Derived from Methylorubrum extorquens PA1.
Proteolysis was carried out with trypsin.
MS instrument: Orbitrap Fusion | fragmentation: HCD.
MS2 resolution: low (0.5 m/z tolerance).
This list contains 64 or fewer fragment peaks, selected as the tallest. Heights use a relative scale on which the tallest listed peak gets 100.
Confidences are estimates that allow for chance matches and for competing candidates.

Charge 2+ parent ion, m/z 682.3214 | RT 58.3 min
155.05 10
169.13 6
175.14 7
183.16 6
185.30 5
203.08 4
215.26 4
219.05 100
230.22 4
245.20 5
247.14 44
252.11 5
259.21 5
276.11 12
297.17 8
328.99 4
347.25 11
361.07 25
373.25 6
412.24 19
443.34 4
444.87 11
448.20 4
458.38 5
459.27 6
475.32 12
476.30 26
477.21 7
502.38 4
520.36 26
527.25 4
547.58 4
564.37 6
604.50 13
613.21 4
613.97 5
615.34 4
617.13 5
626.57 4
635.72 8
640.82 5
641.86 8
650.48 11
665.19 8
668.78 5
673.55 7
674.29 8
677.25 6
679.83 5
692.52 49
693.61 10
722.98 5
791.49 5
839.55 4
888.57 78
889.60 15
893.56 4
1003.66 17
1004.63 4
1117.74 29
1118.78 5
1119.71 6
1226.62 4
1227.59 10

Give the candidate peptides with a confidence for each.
{"M[Oxidation]VNDPVGDMLTR": "confident, 99%"}

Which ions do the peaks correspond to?
y1+ (175.14), a2+ (219.05), b2+ (247.14), y2-NH3+ (259.21), y2+ (276.11), b3+ (361.07), y8++ (444.87), a4+ (448.20), b4-H2O+ (458.38), b4-NH3+ (459.27), b4+ (476.30), b4+ M+1 (477.21), y4+ (520.36), p-H2O++ (673.55), y6+ (692.52), y6+ M+1 (693.61), y7+ (791.49), y8+ (888.57), y8+ M+1 (889.60), y9+ (1003.66), y9+ M+1 (1004.63), y10+ (1117.74), y10+ M+1 (1118.78)